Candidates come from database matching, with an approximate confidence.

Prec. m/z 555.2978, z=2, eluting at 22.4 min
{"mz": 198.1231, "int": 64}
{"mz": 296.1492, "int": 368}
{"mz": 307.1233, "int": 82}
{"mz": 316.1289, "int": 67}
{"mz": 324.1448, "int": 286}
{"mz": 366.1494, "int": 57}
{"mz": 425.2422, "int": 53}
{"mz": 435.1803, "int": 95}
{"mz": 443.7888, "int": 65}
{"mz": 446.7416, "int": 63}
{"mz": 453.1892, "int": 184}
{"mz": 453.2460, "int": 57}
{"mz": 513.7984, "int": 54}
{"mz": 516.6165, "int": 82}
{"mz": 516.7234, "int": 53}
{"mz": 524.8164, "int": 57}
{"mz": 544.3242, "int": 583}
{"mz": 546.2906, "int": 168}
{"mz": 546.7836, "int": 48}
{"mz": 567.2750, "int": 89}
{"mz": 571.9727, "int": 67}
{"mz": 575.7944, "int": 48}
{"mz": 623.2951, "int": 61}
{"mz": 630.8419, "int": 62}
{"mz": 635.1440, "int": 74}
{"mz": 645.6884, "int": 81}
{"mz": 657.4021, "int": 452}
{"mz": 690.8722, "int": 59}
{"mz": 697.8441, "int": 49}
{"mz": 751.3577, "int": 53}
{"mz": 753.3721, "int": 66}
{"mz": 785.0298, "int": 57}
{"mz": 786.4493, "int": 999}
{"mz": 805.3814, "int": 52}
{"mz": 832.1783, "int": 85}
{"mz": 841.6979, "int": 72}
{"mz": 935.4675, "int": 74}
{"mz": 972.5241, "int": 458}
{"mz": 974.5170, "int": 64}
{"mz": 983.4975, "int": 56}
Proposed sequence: HWELGQALR
Confidence: secure, 99%
Modified residues: none | Theoretical neutral mass: 1108.5778 Da | Backbone bonds with an ion: 7 of 8 | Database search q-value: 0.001 | Protein match: Lysosomal acid phosphatase (Acp2, P24638) | Protein's organism: Mus musculus | Measured neutral mass: 1108.581 Da | Residues whose order the peaks leave open: A7-L8
Peaks accounted for:
{"mz": 198.1231, "int": 64} "none"
{"mz": 296.1492, "int": 368} "a2"
{"mz": 307.1233, "int": 82} "none"
{"mz": 316.1289, "int": 67} "int(WE)"
{"mz": 324.1448, "int": 286} "b2"
{"mz": 366.1494, "int": 57} "none"
{"mz": 425.2422, "int": 53} "none"
{"mz": 435.1803, "int": 95} "b3-H2O"
{"mz": 443.7888, "int": 65} "none"
{"mz": 446.7416, "int": 63} "none"
{"mz": 453.1892, "int": 184} "b3"
{"mz": 453.2460, "int": 57} "none"
{"mz": 513.7984, "int": 54} "none"
{"mz": 516.6165, "int": 82} "none"
{"mz": 516.7234, "int": 53} "none"
{"mz": 524.8164, "int": 57} "none"
{"mz": 544.3242, "int": 583} "y5"
{"mz": 546.2906, "int": 168} "p-H2O²⁺"
{"mz": 546.7836, "int": 48} "p-NH3²⁺"
{"mz": 567.2750, "int": 89} "none"
{"mz": 571.9727, "int": 67} "none"
{"mz": 575.7944, "int": 48} "none"
{"mz": 623.2951, "int": 61} "b5"
{"mz": 630.8419, "int": 62} "none"
{"mz": 635.1440, "int": 74} "none"
{"mz": 645.6884, "int": 81} "none"
{"mz": 657.4021, "int": 452} "y6"
{"mz": 690.8722, "int": 59} "none"
{"mz": 697.8441, "int": 49} "none"
{"mz": 751.3577, "int": 53} "b6"
{"mz": 753.3721, "int": 66} "none"
{"mz": 785.0298, "int": 57} "none"
{"mz": 786.4493, "int": 999} "y7"
{"mz": 805.3814, "int": 52} "none"
{"mz": 832.1783, "int": 85} "none"
{"mz": 841.6979, "int": 72} "none"
{"mz": 935.4675, "int": 74} "b8"
{"mz": 972.5241, "int": 458} "y8"
{"mz": 974.5170, "int": 64} "none"
{"mz": 983.4975, "int": 56} "none"

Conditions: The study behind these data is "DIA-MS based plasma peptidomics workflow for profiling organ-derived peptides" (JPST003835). The origin of the sample is Mus musculus. The peptides went into the measurement without being digested by a protease. Run on timsTOF HT.